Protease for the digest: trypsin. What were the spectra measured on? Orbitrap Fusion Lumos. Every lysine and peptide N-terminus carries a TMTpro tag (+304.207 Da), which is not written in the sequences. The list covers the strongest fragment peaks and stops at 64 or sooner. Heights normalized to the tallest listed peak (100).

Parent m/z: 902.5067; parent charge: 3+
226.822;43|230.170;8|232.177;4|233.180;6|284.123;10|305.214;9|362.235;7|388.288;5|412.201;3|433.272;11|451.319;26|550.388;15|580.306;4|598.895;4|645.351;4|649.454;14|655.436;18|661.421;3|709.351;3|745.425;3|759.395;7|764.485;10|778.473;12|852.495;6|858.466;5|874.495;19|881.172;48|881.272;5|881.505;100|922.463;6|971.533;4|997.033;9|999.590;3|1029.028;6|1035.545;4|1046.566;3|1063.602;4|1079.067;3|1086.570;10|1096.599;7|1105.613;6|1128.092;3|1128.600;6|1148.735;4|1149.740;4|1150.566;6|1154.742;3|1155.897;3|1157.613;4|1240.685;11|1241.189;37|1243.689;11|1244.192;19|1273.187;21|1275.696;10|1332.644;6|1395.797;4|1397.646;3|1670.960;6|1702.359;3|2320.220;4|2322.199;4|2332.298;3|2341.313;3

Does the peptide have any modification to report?
Yes, oxidation on M3.

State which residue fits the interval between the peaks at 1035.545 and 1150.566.
The spacing comes out at 115.021. That corresponds to aspartate (D), residue mass 115.027.

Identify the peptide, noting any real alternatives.
1. GAM[Oxidation]ENVIDMDLKDVVK: secure

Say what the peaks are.
  305.214 intact tag
  362.235 b1+
  433.272 b2+
  451.319 y1+
  550.388 y2+
  580.306 b3+
  598.895 y5++
  645.351 b4-CH4SO+
  649.454 y3+
  655.436 y6++
  661.421 internal-DLK
  709.351 b4+
  759.395 b5-CH4SO+
  764.485 y4+
  778.473 y8++
  858.466 b6-CH4SO+
  881.172 prec-CH4SO+++
  881.505 prec-CH4SO+++ isotope
  922.463 b6+
  1029.028 b13++
  1035.545 b7+
  1063.602 y13++
  1086.570 b8-CH4SO+
  1128.092 b15++
  1128.600 y14-NH3++
  1150.566 b8+
  1332.644 b10-CH4SO+
  1670.960 y9+

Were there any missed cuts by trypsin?
1, on the C-terminal side of K12.

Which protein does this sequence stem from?
Tail-specific protease (prc, Q6MP94), residues 281 to 296.

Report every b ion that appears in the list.
b1, b2, b3, b4, b6, b7, b8, b13 and b15.